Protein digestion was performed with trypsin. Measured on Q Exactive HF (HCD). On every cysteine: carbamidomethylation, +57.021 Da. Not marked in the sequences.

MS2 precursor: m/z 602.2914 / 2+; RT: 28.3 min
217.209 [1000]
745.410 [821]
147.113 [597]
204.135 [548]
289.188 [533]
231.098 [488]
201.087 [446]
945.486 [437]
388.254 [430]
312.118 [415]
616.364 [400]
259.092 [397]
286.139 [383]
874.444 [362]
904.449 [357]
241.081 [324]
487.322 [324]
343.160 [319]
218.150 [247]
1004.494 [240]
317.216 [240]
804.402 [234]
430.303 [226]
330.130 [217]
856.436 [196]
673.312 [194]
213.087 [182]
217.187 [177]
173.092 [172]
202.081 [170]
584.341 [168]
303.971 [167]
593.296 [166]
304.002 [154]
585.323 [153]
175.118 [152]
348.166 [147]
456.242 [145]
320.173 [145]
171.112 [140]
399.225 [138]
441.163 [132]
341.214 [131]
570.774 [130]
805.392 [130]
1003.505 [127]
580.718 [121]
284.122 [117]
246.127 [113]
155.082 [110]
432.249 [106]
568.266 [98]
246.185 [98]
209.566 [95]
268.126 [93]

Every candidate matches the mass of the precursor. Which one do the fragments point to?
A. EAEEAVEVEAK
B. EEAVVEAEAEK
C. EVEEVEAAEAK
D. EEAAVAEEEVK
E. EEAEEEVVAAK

E - EEAEEEVVAAK. b and y ions that find a matching peak: 7 for A, 5 for B, 2 for C, 6 for D and 11 for E.

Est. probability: 0.99
Fragment matches: y1 at 147.113 | int VA at 171.112 | int EA-CO at 173.092 | int EA at 201.087 | y2 at 218.150 | a2 at 231.098 | b2-H2O at 241.081 | b2 at 259.092 | y3 at 289.188 | b3-H2O at 312.118 | b3 at 330.130 | y4 at 388.254 | int EVVA at 399.225 | b4-H2O at 441.163 | y5 at 487.322 | y6 at 616.364 | y7 at 745.410 | y8-H2O at 856.436 | y8 at 874.444 | y9 at 945.486